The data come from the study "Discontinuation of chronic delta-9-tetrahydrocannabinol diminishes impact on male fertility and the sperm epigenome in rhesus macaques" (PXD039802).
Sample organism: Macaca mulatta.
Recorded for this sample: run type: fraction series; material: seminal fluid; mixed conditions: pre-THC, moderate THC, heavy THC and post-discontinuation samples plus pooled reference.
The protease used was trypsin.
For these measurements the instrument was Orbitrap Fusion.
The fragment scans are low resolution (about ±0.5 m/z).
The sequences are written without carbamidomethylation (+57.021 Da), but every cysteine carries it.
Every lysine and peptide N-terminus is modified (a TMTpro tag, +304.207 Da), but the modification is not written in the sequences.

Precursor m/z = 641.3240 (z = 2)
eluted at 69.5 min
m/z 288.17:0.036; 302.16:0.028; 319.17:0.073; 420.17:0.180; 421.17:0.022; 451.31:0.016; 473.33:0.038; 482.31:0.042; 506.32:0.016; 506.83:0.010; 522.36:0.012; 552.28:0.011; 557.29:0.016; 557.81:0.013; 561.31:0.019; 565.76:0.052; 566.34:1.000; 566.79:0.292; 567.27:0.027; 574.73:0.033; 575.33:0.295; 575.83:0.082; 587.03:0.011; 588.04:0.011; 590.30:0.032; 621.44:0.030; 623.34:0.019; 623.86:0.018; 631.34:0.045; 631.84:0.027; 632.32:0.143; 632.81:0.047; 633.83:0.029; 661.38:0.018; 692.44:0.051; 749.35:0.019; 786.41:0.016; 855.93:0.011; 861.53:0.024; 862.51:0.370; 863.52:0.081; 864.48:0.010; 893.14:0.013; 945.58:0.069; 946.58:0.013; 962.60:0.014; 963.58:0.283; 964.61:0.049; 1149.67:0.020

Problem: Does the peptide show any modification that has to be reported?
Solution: None to report.

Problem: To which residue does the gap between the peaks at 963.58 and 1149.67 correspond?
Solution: Delta = 186.09; match: tryptophan (W) (residue mass 186.08).

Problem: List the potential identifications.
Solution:
  NSDAGLTWN (0.99)

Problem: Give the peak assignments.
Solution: 302.16 = y2-NH3+, 319.17 = y2+, 420.17 = y3+, 421.17 = y3+ isotope, 590.30 = y5+, 621.44 = b3+, 632.32 = precursor-H2O++, 692.44 = b4+, 862.51 = b6+, 945.58 = b7-H2O+, 963.58 = b7+, 964.61 = b7+ isotope, 1149.67 = b8+